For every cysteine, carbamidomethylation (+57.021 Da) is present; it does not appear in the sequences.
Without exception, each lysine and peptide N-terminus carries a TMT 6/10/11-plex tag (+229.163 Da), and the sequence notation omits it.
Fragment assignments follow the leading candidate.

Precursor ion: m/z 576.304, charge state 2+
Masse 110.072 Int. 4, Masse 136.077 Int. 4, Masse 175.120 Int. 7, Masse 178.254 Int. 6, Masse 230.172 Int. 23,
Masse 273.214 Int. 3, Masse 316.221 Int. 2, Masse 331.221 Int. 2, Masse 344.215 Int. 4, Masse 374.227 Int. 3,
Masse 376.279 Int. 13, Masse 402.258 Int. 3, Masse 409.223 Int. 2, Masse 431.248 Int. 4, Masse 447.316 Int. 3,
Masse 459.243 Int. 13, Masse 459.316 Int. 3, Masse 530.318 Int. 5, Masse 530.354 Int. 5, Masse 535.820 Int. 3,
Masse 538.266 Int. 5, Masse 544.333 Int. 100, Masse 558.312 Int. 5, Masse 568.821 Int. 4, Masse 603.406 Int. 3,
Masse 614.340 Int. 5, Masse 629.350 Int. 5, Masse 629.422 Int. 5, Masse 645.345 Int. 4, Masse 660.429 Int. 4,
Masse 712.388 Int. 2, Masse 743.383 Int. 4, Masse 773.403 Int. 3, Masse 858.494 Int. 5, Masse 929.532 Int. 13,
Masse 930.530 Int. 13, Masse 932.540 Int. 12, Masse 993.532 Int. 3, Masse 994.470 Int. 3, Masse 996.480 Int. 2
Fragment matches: [(175.120, "y1 +R"), (409.223, "y3 +YA"), (538.266, "y4 +E"), (331.221, "b1 +T"), (402.258, "b2 +A"), (614.340, "b4 +PD"), (743.383, "b5 +E"), (136.077, "Imm-Y"), (230.172, "cleaved tag")]
Suggested sequence: TAPDEYAR
How sure: 75%
Measured neutral mass: 1150.593 Da

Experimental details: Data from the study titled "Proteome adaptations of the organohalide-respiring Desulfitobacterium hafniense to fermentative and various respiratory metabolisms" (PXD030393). Organism(s): Desulfitobacterium hafniense DCB-2. Experimental condition: strain: DCB-2; material: cells; extract: OFF-Gel peptide fraction; fraction: 01. The enzyme used for digestion was trypsin. Instrument used: Orbitrap Fusion Lumos. Fragmentation used: HCD.